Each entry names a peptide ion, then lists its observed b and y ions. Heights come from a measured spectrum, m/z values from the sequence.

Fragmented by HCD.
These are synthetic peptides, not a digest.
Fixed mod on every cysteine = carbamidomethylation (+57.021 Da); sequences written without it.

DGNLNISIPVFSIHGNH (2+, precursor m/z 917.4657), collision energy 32
1434.749	4 = y13
1320.706	6 = y12
1207.622	28 = y11
1120.590	12 = y10
1007.506	100 = y9
910.453	3 = y8
827.426	2 = b8
811.385	14 = y7
714.342	4 = b7
664.316	11 = y6
627.310	17 = b6
577.284	7 = y5
514.226	15 = b5
504.257	2 = y9²⁺
464.200	38 = y4
400.183	14 = b4
327.141	9 = y3
287.099	36 = b3
270.120	3 = y2
173.056	4 = b2
156.077	10 = y1

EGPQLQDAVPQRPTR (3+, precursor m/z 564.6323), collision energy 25
781.924	1 = y14²⁺
753.413	5 = y13²⁺
704.886	7 = y12²⁺
640.857	52 = y11²⁺
584.315	100 = y10²⁺
525.267	2 = b5
520.286	35 = y9²⁺
462.772	17 = y8²⁺
427.254	6 = y7²⁺
412.183	1 = b4
377.720	26 = y6²⁺

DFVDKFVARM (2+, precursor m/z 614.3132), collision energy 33
965.524	36 = y8
866.455	81 = y7
751.428	49 = y6
623.333	78 = y5
556.800	31 = y9²⁺
539.788	7 = b9²⁺
483.265	29 = y8²⁺
477.198	7 = b4
476.265	33 = y4
433.731	16 = y7²⁺
377.197	14 = y3
376.218	17 = y6²⁺
362.171	12 = b3
306.159	5 = y2
263.103	100 = b2
150.058	9 = y1

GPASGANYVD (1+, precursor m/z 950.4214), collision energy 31
817.384	81 = b9
725.310	31 = y7
718.315	98 = b8
555.252	73 = b7
441.209	100 = b6
370.172	40 = b5
313.151	58 = b4
233.113	19 = y2
226.119	40 = b3
155.081	33 = b2